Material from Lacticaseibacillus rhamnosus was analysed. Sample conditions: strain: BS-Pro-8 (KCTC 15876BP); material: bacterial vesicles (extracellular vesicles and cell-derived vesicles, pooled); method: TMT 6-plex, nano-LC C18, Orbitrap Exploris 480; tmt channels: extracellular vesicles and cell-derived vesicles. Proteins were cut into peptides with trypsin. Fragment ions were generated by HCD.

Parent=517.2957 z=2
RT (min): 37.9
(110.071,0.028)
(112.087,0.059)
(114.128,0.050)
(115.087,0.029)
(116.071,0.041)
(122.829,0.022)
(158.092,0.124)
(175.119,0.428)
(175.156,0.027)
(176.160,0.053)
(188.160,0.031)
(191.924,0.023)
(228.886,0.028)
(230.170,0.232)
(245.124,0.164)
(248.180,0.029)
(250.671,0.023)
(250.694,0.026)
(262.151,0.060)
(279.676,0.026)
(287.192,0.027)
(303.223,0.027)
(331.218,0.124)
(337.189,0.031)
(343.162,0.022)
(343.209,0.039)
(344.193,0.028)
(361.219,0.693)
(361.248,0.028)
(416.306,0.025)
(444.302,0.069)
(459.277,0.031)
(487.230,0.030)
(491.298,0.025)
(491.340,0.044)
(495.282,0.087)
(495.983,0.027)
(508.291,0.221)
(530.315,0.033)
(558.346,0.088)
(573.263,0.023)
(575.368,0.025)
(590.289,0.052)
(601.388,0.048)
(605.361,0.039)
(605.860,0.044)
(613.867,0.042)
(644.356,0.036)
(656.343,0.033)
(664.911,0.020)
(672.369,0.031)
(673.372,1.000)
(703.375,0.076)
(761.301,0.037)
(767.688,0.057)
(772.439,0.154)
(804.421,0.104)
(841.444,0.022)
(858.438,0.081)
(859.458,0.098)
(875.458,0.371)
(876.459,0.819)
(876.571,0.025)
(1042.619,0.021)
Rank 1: (tmt)-TLNDVSR (confidence 0.99)
Mods: a TMT 6/10/11-plex tag on the N-terminus; Calculated monoisotopic mass: 1032.5767 Da; Precursor error: +0.2 ppm; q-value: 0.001; Order taken from the database: none
Fragment ions: y1 at 175.119, y2 at 262.151, y3 at 361.219, y5 at 590.289, y6 at 703.375, b1 at 331.218, b2 at 444.302, b3 at 558.346, b4 at 673.372, b5 at 772.439, y1-17 at 158.092, y2-17 at 245.124, y3-18 at 343.209, y3-17 at 344.193, y5-17 at 573.263, b4-17 at 656.343, a1 at 303.223, a2 at 416.306, precursor-18^2 at 508.291, internal-LND at 343.162, R-17 immonium at 112.087, whole tag at 230.170